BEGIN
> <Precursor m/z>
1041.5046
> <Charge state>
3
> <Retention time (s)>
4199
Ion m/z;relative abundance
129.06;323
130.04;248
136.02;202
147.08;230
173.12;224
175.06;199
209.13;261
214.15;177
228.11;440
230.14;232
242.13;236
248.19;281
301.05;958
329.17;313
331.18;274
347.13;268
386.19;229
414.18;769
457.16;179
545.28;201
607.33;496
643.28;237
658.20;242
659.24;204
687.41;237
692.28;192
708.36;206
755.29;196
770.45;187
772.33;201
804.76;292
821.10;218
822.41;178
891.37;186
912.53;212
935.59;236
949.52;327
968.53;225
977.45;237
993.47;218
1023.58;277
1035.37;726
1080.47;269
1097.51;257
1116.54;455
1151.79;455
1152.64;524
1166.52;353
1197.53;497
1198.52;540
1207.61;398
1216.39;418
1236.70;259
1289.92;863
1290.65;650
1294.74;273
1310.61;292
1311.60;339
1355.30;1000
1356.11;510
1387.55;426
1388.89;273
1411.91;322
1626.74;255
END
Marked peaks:
607.33 → y5
1080.47 → y10
935.59 → b8
1388.89 → b25^2+
136.02 → imm(Y)
ID: KSKDVVDYSEENFAIVFAAMGVN(+0.98)METAR
Match probability: 65%
Close rivals: KSKDVVDYSEENFAIVFAAMGVNMETAR at M+1 [5%]

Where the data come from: Protease for the digest: trypsin. Fragmentation by HCD; spectra measured on Orbitrap Fusion. MS2 resolution: low (0.5 m/z tolerance).